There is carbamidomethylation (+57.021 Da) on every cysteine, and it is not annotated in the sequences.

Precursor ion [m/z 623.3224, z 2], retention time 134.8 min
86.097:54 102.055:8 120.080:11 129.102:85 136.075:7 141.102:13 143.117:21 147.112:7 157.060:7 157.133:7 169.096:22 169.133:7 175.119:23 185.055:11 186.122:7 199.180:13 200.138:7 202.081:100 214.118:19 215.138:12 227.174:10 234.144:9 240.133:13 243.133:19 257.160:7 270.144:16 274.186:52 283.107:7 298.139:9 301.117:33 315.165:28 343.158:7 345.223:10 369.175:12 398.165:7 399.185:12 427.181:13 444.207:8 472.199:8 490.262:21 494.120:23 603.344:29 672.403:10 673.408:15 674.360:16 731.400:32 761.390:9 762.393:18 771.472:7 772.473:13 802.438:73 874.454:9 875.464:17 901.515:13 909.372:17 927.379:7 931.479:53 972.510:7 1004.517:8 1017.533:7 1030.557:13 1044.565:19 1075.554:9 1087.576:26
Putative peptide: SNLEAQITDVR
Reliability: very strong
Calculated mass: 1244.6361 Da; Explained intensity: 48%; Bonds covered: 8 of 10; Observed mass: 1244.630 Da; Peptide ends: one end was not made by the enzyme; Order not fixed by the main ion series: S1-N2, T8-D9
Peak labels: y1 +R = 175.119, y2 +V = 274.186, y4 +TD = 490.262, y5 +I = 603.344, y6 +Q = 731.400, y7 +A = 802.438, y8 +E = 931.479, y9 +L = 1044.565, b2 +SN = 202.081, b3 +L = 315.165, b4 +E = 444.207, y2-NH3 = 257.160, b2-NH3 = 185.055, b3-NH3 = 298.139, b4-NH3 = 427.181, int. IT = 215.138, int. LE = 243.133, L/I immonium = 86.097, E immonium = 102.055

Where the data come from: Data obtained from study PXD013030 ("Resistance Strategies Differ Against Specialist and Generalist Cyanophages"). Sample details: organism: Synechococcus; treatment: cyanophage infection. The protein sample was treated with trypsin for digestion. Fragmentation by HCD; spectra measured on Q Exactive.